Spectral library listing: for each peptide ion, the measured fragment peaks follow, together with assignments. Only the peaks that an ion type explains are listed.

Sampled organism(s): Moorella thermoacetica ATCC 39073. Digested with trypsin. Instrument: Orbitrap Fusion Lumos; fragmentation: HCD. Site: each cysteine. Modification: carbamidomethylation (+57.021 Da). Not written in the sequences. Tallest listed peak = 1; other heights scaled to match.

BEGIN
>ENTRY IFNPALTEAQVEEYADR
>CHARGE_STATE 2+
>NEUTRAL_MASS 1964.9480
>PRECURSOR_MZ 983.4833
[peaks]
120.081 ... 0.14 immonium F | 141.102 ... 0.12 int. PA-CO
169.097 ... 0.28 int. PA | 175.119 ... 0.37 y1+
212.103 ... 0.24 int. NP | 233.165 ... 0.38 a2+
261.160 ... 0.29 b2+ | 262.119 ... 0.16 int. FN
282.181 ... 0.22 int. PAL | 283.140 ... 0.18 int. NPA
290.147 ... 0.06 y2+ | 361.183 ... 0.09 y3+
375.202 ... 0.18 b3+ | 396.224 ... 0.10 int. NPAL
430.209 ... 0.06 int. FNPA | 524.247 ... 0.19 y4+
526.266 ... 0.14 b5-NH3+ | 543.291 ... 0.09 b5+
653.289 ... 0.17 y5+ | 782.331 ... 0.25 y6+
796.387 ... 0.06 y14++ | 881.402 ... 0.23 y7+
991.448 ... 0.06 y8-H2O+ | 992.433 ... 0.09 y8-NH3+
1009.459 ... 0.24 y8+ | 1080.497 ... 0.57 y9+
1209.538 ... 0.45 y10+ | 1310.588 ... 1.00 y11+
1423.669 ... 0.48 y12+ | 1494.713 ... 0.15 y13+
1591.761 ... 0.51 y14+ | 1705.809 ... 0.07 y15+
END
Confidence: 99%

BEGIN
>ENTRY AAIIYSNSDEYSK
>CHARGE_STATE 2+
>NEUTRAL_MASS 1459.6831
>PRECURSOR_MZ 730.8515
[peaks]
129.102 ... 0.27 y1-H2O+ | 136.076 ... 0.30 immonium Y
147.113 ... 0.20 y1+ | 256.165 ... 0.86 b3+
526.251 ... 0.16 y4+ | 842.353 ... 0.26 y7+
929.387 ... 0.64 y8+ | 1092.446 ... 1.00 y9+
1205.526 ... 0.45 y10+
END
Confidence: 99%

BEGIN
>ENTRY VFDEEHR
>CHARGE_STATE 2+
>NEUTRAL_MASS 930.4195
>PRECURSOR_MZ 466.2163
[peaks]
110.072 ... 0.18 immonium H | 120.081 ... 0.42 immonium F
158.091 ... 0.06 y1-NH3+ | 175.119 ... 0.39 y1+
219.149 ... 0.45 a2+ | 235.108 ... 0.06 int. FD-CO
263.101 ... 0.06 int. FD | 312.181 ... 0.30 y2+
416.687 ... 0.21 y6++ | 441.222 ... 0.14 y3+
570.263 ... 0.39 y4+ | 668.265 ... 0.09 y5-NH3+
685.290 ... 1.00 y5+ | 832.358 ... 0.61 y6+
END
Confidence: 99%

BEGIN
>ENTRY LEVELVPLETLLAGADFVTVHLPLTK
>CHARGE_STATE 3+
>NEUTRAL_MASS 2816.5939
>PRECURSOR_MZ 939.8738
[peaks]
183.149 ... 0.20 int. PL-CO | 211.144 ... 0.22 int. PL
215.139 ... 0.42 a2+ | 229.118 ... 0.38 int. EV
243.134 ... 1.00 b2+ | 248.161 ... 0.13 y2+
340.188 ... 0.50 int. PLE | 342.203 ... 0.77 b3+
358.161 ... 0.17 int. EVE | 453.231 ... 0.12 b4-H2O+
458.298 ... 0.65 y4+ | 471.245 ... 0.49 b4+
554.317 ... 0.29 int. PLETL | 556.334 ... 0.15 a5+
584.330 ... 0.26 b5+ | 667.403 ... 0.23 int. PLETLL
708.440 ... 0.28 y6+ | 908.558 ... 0.19 y8+
1068.110 ... 0.19 y20++ | 1154.687 ... 0.12 y10+
1269.719 ... 0.18 y11+ | 1340.760 ... 0.12 y12+
1397.776 ... 0.61 y13+ | 1468.822 ... 0.50 y14+
1581.896 ... 0.30 y15+
END
Confidence: 99%